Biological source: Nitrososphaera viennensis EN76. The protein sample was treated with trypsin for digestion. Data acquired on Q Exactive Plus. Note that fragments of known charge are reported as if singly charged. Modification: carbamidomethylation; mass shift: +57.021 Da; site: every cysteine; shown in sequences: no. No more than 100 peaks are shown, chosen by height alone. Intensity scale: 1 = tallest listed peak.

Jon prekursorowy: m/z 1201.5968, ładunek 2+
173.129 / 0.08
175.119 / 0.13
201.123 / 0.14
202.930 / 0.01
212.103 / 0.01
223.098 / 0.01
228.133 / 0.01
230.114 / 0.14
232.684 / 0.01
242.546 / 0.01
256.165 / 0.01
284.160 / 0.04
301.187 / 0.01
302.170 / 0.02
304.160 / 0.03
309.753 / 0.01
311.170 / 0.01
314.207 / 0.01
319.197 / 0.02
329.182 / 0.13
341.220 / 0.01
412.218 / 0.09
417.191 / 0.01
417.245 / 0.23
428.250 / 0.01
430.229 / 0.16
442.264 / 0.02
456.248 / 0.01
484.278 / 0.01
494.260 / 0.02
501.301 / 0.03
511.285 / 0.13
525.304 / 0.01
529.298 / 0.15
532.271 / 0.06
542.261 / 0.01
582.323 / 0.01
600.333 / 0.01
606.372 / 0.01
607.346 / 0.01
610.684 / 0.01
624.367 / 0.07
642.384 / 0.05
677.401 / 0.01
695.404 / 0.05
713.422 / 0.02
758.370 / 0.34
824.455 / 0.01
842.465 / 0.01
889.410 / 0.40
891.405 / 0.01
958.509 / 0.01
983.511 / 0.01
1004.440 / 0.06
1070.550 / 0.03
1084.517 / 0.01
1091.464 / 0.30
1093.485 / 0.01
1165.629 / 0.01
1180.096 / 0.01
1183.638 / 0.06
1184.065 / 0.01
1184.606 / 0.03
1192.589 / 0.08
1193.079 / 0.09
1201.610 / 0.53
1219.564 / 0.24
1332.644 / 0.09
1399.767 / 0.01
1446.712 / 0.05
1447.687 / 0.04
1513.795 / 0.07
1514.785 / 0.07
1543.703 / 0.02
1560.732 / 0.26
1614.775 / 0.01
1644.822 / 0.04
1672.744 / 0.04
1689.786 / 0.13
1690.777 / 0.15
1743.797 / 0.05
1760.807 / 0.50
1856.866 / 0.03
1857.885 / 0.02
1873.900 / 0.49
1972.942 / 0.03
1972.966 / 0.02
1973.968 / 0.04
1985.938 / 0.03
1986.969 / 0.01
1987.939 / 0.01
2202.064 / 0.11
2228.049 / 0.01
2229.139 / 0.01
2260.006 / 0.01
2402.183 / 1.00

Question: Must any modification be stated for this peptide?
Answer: None to report.

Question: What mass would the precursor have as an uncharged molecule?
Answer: That works out to 2401.179 Da: (m/z − 1.00728) × 2.

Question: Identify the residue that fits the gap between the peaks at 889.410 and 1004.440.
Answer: The match is aspartate (D): gap 115.030, residue mass 115.027.

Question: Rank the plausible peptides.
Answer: TVTQVLAENNIKSDMPEDLER 0.99

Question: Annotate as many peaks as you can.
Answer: 173.129 = a2; 175.119 = y1; 201.123 = b2; 212.103 = internal TQ-H2O; 228.133 = internal QV; 230.114 = internal TQ; 284.160 = b3-H2O; 302.170 = b3; 304.160 = y2; 311.170 = internal VTQ-H2O; 329.182 = internal VTQ; 341.220 = internal QVL; 412.218 = b4-H2O; 417.245 = y3; 428.250 = internal VTQV; 430.229 = b4; 442.264 = internal TQVL; 501.301 = a5; 511.285 = b5-H2O; 529.298 = b5; 532.271 = y4; 624.367 = b6-H2O; 642.384 = b6; 695.404 = b7-H2O; 713.422 = b7; 758.370 = y6; 824.455 = b8-H2O; 842.465 = b8; 889.410 = y7; 1004.440 = y8; 1070.550 = b10; 1091.464 = y9; 1165.629 = b11-H2O; 1183.638 = b11; 1192.589 = parent-H2O²⁺; 1219.564 = y10; 1332.644 = y11; 1446.712 = y12; 1513.795 = b14; 1543.703 = y13-NH3; 1560.732 = y13; 1644.822 = b15; 1672.744 = y14-NH3; 1689.786 = y14; 1690.777 = y14+i; 1743.797 = y15-NH3; 1760.807 = y15; 1856.866 = y16-NH3; 1857.885 = y16-NH3+i; 1873.900 = y16; 1972.966 = y17; 1973.968 = y17+i; 1985.938 = b18; 2202.064 = y19; 2228.049 = b20; 2402.183 = parent

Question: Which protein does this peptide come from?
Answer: Small ribosomal subunit protein uS15 (rps15p, A0A060HM48), residues 70 to 90.